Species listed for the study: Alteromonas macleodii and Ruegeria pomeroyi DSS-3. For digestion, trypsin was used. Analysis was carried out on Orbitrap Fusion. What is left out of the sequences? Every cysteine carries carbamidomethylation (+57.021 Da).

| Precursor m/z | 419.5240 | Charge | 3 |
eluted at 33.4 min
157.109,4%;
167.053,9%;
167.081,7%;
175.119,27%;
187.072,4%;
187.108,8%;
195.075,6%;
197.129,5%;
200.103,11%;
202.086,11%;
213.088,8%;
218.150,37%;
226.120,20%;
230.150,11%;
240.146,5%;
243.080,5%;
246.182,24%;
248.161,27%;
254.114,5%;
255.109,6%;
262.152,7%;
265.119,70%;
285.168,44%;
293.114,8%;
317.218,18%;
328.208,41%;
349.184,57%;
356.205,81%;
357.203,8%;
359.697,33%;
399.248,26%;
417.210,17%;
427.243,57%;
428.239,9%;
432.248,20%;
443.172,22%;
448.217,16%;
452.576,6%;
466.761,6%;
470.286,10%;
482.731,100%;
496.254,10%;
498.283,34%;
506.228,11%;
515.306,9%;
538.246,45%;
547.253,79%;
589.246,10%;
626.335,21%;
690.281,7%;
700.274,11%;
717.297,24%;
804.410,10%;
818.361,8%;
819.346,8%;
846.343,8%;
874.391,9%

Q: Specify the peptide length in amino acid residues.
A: The peptide has 10 residues.

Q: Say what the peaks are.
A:
m/z 248.161: y2
m/z 359.697: y6²⁺
m/z 417.210: y7²⁺
m/z 482.731: y8²⁺
m/z 547.253: y9²⁺
m/z 293.114: b2
m/z 230.150: y2-H2O
m/z 538.246: y9-H2O²⁺
m/z 265.119: a2

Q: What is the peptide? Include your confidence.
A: YEMDRGEQTK [99%]

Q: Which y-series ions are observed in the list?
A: y2, y6, y7, y8 and y9.

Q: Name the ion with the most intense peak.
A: It is y8²⁺ at m/z 482.731: the last 8 residues (MDRGEQTK), charge 2+.

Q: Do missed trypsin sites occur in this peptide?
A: The sequence shows 1: after R5.

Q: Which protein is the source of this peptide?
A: Methanethiol oxidase (SPO1643, Q5LSX1, Ruegeria pomeroyi), residues 178 to 187.